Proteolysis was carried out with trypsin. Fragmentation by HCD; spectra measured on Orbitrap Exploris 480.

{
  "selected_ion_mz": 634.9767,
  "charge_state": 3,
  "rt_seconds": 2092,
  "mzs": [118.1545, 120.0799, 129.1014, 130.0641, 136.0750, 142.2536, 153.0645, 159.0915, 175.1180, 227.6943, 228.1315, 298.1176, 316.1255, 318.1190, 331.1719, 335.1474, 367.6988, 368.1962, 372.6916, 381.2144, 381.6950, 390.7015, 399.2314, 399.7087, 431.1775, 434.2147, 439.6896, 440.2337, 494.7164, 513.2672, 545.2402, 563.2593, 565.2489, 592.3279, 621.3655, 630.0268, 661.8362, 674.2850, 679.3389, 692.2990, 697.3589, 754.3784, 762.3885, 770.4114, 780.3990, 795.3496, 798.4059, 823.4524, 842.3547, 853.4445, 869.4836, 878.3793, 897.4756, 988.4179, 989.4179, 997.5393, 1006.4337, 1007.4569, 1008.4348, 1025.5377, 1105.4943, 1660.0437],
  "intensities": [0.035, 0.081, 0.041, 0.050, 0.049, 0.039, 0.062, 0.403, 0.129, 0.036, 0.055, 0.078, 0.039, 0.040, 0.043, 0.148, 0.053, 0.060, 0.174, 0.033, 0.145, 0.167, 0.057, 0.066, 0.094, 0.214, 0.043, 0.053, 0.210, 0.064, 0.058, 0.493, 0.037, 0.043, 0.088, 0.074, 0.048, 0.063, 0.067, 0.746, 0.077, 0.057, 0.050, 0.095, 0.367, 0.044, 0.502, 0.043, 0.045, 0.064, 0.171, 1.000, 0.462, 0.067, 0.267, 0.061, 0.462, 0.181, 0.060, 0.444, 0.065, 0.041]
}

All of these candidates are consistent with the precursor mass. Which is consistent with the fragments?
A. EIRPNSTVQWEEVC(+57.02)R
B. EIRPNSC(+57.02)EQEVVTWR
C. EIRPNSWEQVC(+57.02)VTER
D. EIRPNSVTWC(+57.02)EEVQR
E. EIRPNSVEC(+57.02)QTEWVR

Candidate A, EIRPNSTVQWEEVC(+57.02)R.

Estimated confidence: high
Marked peaks:
  159.0915 Imm-W
  175.1180 y1
  228.1315 int VQ
  298.1176 int WE-H2O
  316.1255 int WE
  318.1190 y2-NH3
  335.1474 y2
  390.7015 b7-H2O++
  399.2314 b3
  399.7087 b7++
  431.1775 y6-NH3++
  434.2147 y3
  439.6896 y6++
  440.2337 b8-H2O++
  494.7164 y7-H2O++
  513.2672 b9++
  545.2402 y4-H2O
  563.2593 y4
  674.2850 y5-H2O
  679.3389 b6-H2O
  692.2990 y5
  697.3589 b6
  770.4114 a7
  780.3990 b7-H2O
  798.4059 b7
  869.4836 a8
  878.3793 y6
  897.4756 b8
  988.4179 y7-H2O
  989.4179 y7-NH3
  997.5393 a9
  1006.4337 y7
  1025.5377 b9
  1105.4943 y8